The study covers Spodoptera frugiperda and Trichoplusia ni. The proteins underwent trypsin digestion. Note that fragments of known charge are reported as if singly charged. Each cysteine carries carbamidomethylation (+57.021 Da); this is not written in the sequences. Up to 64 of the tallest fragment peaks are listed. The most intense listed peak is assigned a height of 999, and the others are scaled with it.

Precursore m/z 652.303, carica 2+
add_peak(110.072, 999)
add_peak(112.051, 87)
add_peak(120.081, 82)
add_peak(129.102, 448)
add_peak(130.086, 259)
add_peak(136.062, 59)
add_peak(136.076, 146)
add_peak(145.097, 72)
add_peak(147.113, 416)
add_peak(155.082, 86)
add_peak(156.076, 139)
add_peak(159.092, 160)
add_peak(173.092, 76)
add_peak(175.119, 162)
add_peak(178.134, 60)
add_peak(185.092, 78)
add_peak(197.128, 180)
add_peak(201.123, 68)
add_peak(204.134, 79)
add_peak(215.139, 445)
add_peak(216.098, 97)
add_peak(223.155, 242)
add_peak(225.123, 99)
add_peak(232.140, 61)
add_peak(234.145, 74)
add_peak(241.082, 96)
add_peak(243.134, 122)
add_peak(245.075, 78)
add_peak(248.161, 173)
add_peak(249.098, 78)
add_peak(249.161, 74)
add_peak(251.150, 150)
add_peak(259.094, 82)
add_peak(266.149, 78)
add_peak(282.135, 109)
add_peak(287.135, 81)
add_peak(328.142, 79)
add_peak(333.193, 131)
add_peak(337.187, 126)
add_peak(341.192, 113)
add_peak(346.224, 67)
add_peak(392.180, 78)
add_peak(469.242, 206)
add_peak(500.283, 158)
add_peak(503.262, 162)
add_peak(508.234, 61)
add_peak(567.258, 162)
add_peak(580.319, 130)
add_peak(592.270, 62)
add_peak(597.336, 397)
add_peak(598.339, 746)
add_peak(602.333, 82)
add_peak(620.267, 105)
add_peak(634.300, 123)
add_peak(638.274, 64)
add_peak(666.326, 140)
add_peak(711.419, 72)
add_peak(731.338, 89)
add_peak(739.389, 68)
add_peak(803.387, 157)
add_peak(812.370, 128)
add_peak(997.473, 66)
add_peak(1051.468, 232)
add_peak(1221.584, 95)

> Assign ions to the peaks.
{"y(1) +K": 147.113, "y(2) +W": 333.193, "y(4) +SM[Oxidation]": 567.258, "y(5) +V": 666.326, "y(6) +H": 803.387, "b(2) +EL": 243.134, "b(5) +EEH": 638.274, "y(1)-H2O": 129.102, "y(1)-NH3": 130.086, "y(4)-CH4SO": 503.262, "y(5)-CH4SO": 602.333, "y(6)-CH4SO": 739.389, "y(8)-CH4SO": 997.473, "b(2)-H2O": 225.123, "b(5)-H2O": 620.267, "a(2)": 215.139, "imm H": 110.072, "imm W": 159.092}

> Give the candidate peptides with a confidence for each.
ELEEHVSM[Oxidation]WK
Probability correct: 99%

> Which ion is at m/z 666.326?
For m/z 666.326, the assignment is y(5): the last 5 residues (VSMWK), charge 1+.